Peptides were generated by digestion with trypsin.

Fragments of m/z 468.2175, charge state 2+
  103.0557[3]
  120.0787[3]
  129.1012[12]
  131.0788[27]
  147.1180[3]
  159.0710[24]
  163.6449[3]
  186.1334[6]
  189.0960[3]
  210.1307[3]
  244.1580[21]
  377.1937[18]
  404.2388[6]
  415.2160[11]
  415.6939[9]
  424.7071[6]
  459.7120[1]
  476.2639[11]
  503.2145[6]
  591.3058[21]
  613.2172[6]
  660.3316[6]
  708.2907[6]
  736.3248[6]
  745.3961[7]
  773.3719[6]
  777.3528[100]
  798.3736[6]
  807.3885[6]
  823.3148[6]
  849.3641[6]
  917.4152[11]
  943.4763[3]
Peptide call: SAGEDVTEK
Confidence in the match: confident
Modifications: none; Intensity explained: 62%; Cleavages seen: 6 of 8; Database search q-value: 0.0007
Explained peaks:
147.1180 → y1 +K
377.1937 → y3 +TE
476.2639 → y4 +V
591.3058 → y5 +D
777.3528 → y7 +GE
424.7071 → y8 2+ +A
159.0710 → b2 +SA
129.1012 → y1-H2O
415.6939 → y8-H2O 2+
131.0788 → a2
459.7120 → parent-NH3 2+